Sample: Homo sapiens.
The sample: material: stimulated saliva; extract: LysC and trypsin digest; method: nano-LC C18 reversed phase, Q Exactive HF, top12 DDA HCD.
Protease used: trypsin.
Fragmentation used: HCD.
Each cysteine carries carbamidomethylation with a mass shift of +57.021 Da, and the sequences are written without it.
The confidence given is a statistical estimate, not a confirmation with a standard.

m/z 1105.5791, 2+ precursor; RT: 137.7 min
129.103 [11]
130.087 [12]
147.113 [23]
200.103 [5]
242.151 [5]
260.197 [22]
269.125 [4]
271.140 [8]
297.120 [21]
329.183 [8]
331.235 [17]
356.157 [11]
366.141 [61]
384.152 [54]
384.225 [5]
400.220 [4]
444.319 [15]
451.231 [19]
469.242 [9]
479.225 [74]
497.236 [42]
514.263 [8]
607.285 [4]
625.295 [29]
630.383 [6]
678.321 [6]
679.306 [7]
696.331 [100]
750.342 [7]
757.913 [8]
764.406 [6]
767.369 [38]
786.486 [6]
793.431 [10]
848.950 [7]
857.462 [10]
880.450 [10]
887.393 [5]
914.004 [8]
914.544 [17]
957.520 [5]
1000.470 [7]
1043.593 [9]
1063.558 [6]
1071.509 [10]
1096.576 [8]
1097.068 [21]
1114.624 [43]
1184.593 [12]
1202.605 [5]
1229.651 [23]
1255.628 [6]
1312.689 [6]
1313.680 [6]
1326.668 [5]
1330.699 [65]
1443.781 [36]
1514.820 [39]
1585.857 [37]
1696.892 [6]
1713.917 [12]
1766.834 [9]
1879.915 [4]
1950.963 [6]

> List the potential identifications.
1) (pyro)-QNASLQAAITDAEQRGELALK (prob. 0.99)

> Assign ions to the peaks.
147.11 [y1] | 260.20 [y2] | 331.24 [y3] | 444.32 [y4] | 630.38 [y6] | 786.49 [y7] | 914.54 [y8] | 1043.59 [y9] | 1114.62 [y10] | 1229.65 [y11] | 1330.70 [y12] | 1443.78 [y13] | 1514.82 [y14] | 757.91 [y14++] | 1585.86 [y15] | 793.43 [y15++] | 1713.92 [y16] | 857.46 [y16++] | 914.00 [y17++] | 957.52 [y18++] | 297.12 [b3] | 384.15 [b4] | 497.24 [b5] | 625.30 [b6] | 696.33 [b7] | 767.37 [b8] | 880.45 [b9] | 1766.83 [b17] | 1879.92 [b18] | 1950.96 [b19] | 129.10 [y1-H2O] | 130.09 [y1-NH3] | 1312.69 [y12-H2O] | 1313.68 [y12-NH3] | 1696.89 [y16-NH3] | 848.95 [y16-NH3++] | 366.14 [b4-H2O] | 479.23 [b5-H2O] | 607.29 [b6-H2O] | 678.32 [b7-H2O] | 679.31 [b7-NH3] | 750.34 [b8-NH3] | 269.13 [a3] | 356.16 [a4] | 469.24 [a5] | 1096.58 [prec-H2O++] | 1097.07 [prec-NH3++] | 200.10 [internal-QA] | 242.15 [internal-LQ] | 271.14 [internal-QAA] | 329.18 [internal-SLQ] | 384.23 [internal-LQAA] | 400.22 [internal-ASLQ]